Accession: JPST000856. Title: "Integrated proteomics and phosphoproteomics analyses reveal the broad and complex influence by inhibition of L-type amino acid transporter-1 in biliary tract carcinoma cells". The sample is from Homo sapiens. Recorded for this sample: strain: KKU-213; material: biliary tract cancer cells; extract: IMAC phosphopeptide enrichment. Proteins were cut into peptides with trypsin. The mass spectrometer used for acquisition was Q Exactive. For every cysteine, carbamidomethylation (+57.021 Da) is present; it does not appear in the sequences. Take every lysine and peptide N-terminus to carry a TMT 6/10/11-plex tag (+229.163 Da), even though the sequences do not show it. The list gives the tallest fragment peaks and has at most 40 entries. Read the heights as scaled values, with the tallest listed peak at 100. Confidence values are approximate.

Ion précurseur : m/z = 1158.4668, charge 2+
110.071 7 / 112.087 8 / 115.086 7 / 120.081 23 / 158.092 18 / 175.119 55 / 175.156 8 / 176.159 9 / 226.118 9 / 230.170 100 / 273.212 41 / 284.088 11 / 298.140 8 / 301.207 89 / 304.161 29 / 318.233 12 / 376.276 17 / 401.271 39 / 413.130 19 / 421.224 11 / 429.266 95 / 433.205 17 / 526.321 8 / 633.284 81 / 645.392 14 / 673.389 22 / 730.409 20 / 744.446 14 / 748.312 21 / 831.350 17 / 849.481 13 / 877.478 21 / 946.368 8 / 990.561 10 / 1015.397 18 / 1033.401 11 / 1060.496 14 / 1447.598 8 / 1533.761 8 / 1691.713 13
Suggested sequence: AQPFGFIDS[+79.9663]DT[+79.9663]DAEEER (secure, 99%)
PTMs: phosphorylation on S9 and phosphorylation on T11
Molecular formula: C90[13C]4H141N22[15N]O41P2
Share of listed intensity explained: 79%
Backbone bonds with an ion: 12 of 16
From protein: Mediator of DNA damage checkpoint protein 1 (MDC1, Q14676)
Organism: Homo sapiens
Observed mass: 2314.919 Da
Order not shown by the fragments: D8-T11, A13-E14
What each peak is: 230.170 tag ion | 429.266 b(2) | 301.207 b(1) | 633.284 y(5) | 175.119 y(1) | 273.212 a(1) | 401.271 a(2) | 304.161 y(2) | 120.081 imm(F) | 673.389 b(4) | 748.312 y(6) | 877.478 b(6) | 730.409 b(5) | 158.092 y(1)-NH3 | 433.205 y(3) | 831.350 y(7)-H3PO4 | 645.392 a(4) | 849.481 a(6) | 990.561 b(7) | 226.118 internal QP | 946.368 y(8)-H3PO4 | 526.321 b(3) | 112.087 imm(R-NH3)